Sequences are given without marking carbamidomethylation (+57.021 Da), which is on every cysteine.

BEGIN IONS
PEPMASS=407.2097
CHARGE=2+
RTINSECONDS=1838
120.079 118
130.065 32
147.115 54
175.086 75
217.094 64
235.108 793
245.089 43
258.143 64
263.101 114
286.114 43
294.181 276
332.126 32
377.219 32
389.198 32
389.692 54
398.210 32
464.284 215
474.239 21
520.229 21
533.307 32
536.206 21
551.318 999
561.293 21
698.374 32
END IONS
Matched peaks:
* 147.115 = y(1) +K
* 294.181 = y(2) +F
* 464.284 = y(4) +GI
* 551.318 = y(5) +S
* 698.374 = y(6) +F
* 263.101 = b(2) +DF
* 533.307 = y(5)-H2O
* 245.089 = b(2)-H2O
* 332.126 = b(3)-H2O
* 235.108 = a(2)
* 398.210 = precursor-H2O^2+
* 258.143 = internal-SGI
* 120.079 = imm. F
Suggested sequence: DFSGIFK
Certainty: 99%
Modifications: none
Elemental formula: C39H56N8O11
Calculated monoisotopic mass: 812.4069 Da
Bond coverage: 5 of 6
Protein: Protein ILITYHIA (LOC101490900, A0A1S3E2I3)
Position in protein: 1129-1135
Species: Cicer arietinum
Measured neutral mass: 812.405 Da
Residues the ladder does not order: G4-I5

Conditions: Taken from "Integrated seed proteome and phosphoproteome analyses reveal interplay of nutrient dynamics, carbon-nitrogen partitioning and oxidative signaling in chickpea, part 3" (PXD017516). The sample was obtained from Cicer arietinum. Proteolysis was carried out with trypsin. Spectra were acquired on TripleTOF 6600.